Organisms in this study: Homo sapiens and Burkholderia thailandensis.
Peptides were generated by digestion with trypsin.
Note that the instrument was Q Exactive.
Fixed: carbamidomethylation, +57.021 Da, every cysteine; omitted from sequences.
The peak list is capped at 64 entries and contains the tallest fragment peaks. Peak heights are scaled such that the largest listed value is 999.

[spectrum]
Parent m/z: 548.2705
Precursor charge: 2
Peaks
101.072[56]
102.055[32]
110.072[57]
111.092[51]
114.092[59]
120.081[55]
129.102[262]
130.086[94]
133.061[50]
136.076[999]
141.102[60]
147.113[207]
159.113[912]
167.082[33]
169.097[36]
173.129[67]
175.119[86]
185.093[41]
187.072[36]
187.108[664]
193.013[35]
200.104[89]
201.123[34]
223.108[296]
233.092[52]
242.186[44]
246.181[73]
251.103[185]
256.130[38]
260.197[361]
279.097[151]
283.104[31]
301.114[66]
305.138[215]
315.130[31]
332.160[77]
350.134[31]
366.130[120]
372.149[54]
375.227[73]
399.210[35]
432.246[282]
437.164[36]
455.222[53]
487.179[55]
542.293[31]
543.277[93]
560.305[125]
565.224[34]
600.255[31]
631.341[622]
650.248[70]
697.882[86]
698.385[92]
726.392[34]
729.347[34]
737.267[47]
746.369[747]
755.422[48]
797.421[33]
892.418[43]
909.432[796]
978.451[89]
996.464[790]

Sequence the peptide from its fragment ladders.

Precursor neutral mass is 1094.526 Da (m/z 548.2705, charge state 2+).

y-ion series, C-terminus onward, starting at 19.018 (water plus a proton):
y1 147.113: +128.095 = K
y2 260.197: +113.084 = L/I
y3 375.227: +115.030 = D
y4 432.246: +57.019 = G
y5 560.305: +128.059 = Q
y6 631.341: +71.036 = A
y7 746.369: +115.028 = D
y8 909.432: +163.063 = Y
y9 996.464: +87.032 = S
From the end of the y ladder to the whole peptide (MH+): 99.07 = V

The matched peptide is VSYDAQGDLK, calculated mass 1094.524 Da. The ladders do not distinguish L from I.

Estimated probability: 0.99
Peak identities: 147.11 y1+ +K; 260.20 y2+ +L; 375.23 y3+ +D; 432.25 y4+ +G; 560.31 y5+ +Q; 631.34 y6+ +A; 746.37 y7+ +D; 909.43 y8+ +Y; 455.22 y8++; 996.46 y9+ +S; 187.11 b2+ +VS; 129.10 y1-H2O+; 130.09 y1-NH3+; 242.19 y2-H2O+; 542.29 y5-H2O+; 543.28 y5-NH3+; 729.35 y7-NH3+; 978.45 y9-H2O+; 169.10 b2-H2O+; 332.16 b3-H2O+; 159.11 a2+; 187.07 internal DA; 200.10 internal AQ; 223.11 internal SY-CO; 233.09 internal SY-H2O; 251.10 internal SY; 279.10 internal YD; 301.11 internal QGD; 315.13 internal DAQ; 350.13 internal YDA; 366.13 internal SYD; 372.15 internal DAQG; 437.16 internal SYDA; 101.07 imm. Q; 136.08 imm. Y